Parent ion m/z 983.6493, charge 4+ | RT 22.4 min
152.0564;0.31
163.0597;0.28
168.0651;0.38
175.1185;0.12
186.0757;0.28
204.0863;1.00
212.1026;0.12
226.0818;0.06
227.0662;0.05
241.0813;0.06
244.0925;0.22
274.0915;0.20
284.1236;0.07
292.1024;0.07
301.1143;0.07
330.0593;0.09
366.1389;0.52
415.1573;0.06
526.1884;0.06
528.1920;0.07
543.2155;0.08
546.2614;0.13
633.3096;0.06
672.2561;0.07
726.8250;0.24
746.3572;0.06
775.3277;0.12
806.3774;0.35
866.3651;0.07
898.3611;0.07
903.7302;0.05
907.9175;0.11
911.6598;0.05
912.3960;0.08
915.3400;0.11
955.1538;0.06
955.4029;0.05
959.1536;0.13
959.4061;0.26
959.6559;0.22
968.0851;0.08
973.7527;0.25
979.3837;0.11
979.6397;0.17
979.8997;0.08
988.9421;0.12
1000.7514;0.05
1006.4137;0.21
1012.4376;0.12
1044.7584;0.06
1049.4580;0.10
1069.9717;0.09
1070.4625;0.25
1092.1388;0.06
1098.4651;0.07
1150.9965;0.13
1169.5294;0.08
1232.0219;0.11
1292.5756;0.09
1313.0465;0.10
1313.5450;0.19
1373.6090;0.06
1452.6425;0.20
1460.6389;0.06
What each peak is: 175.1185: y1, 226.0818: b2-H2O, 227.0662: b2-NH3, 244.0925: b2, 284.1236: EPG internal, 301.1143: b3, 415.1573: b4, 526.1884: b5-NH3, 543.2155: b5, 546.2614: y4, 672.2561: b6, 726.8250: y13²⁺, 775.3277: y6, 898.3611: y23³⁺, 912.3960: y7, 915.3400: b8, 959.1536: precursor-H3PO4⁴⁺, 959.4061: precursor-H3PO4⁴⁺+i, 959.6559: precursor-H3PO4⁴⁺+2i, 979.3837: precursor-NH3⁴⁺, 979.6397: precursor-NH3⁴⁺+i, 1006.4137: y26³⁺, 1044.7584: y27³⁺, 1070.4625: y9, 1169.5294: y10, 1452.6425: y13
Best match: DQGNQEQDPNIS[Phospho]NGEEEEEKEPGEVGTHNDNQER
Reliability: fair

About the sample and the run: Digested with trypsin. The technique used to fragment the peptides was HCD.